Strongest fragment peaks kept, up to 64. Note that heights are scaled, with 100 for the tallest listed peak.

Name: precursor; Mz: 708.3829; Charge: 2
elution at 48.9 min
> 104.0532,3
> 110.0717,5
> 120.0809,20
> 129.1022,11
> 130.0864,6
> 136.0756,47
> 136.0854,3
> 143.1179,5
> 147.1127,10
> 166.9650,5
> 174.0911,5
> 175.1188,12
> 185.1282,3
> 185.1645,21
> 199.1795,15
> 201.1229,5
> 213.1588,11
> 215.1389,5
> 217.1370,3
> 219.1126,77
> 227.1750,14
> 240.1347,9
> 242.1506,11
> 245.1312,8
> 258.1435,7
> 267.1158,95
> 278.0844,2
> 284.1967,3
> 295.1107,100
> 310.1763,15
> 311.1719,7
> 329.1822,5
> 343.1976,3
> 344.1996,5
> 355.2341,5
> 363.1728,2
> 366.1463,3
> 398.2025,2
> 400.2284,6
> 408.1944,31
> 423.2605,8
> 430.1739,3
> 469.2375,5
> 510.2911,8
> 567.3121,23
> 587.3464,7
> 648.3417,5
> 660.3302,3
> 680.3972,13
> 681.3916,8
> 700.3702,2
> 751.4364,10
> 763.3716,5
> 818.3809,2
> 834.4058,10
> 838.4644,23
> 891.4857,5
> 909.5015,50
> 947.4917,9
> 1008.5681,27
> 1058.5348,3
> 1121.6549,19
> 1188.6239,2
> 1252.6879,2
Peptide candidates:
- YMLVASAIGSLYK - 0.99
Mods: none; Error: -1.3 ppm; Share of listed intensity explained: 70%; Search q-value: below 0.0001; Observed mass: 1414.751 Da; Residues whose order the peaks leave open: none
Peaks accounted for:
M immonium: 104.0532
y1-18: 129.1022
y1-17: 130.0864
Y immonium: 136.0756
y1: 147.1127
internal-AI: 185.1282
internal-LV-28: 185.1645
internal-SL: 201.1229
internal-LV: 213.1588
internal-ML-28: 217.1370
internal-VAS-18: 240.1347
internal-AIG: 242.1506
internal-ML: 245.1312
internal-VAS: 258.1435
a2: 267.1158
internal-LVA: 284.1967
b2: 295.1107
y2: 310.1763
internal-VASA: 329.1822
internal-ASAI: 343.1976
internal-MLV: 344.1996
b3: 408.1944
y3: 423.2605
y4: 510.2911
y5: 567.3121
y6: 680.3972
y7: 751.4364
y8: 838.4644
y9-18: 891.4857
y9: 909.5015
y10: 1008.5681
y11: 1121.6549
y12: 1252.6879

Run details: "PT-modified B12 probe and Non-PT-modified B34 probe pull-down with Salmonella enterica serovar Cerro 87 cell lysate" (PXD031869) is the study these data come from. This one is from Salmonella enterica subsp. enterica serovar Cerro. Recorded for this sample: strain: Cerro 87; material: cell lysate pull-down; medium: LB; treatment: PT-modified DNA probe B12 pull-down. Digested with trypsin. MS/MS acquired on Q Exactive.